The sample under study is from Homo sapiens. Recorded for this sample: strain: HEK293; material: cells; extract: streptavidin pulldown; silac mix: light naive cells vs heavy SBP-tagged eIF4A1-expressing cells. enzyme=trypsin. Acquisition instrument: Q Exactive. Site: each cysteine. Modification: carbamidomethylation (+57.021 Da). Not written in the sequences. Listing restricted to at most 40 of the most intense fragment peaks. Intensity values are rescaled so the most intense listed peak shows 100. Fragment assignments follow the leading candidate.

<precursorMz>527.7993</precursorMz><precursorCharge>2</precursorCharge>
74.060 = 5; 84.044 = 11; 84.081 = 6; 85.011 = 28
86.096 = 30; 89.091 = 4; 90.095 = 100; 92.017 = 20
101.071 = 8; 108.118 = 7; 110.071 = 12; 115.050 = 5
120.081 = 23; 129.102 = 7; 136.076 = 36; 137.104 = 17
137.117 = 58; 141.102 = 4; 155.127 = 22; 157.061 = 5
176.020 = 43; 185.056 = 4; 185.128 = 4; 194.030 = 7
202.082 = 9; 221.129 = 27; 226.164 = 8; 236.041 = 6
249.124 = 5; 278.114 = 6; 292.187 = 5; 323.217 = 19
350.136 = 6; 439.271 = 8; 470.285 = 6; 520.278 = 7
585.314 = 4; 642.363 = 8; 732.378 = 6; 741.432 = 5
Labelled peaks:
E-H2O immonium 84.044
F immonium 120.081
Y immonium 136.076
y1-H2O 137.117
y1 155.127
y2 226.164
y3 323.217
int(GEY) 350.136
y4 470.285
b5 585.314
b6 732.378
ID: K[+8.0142]GEYVFPAK[+8.0142], 60%; another sequence or form, 40%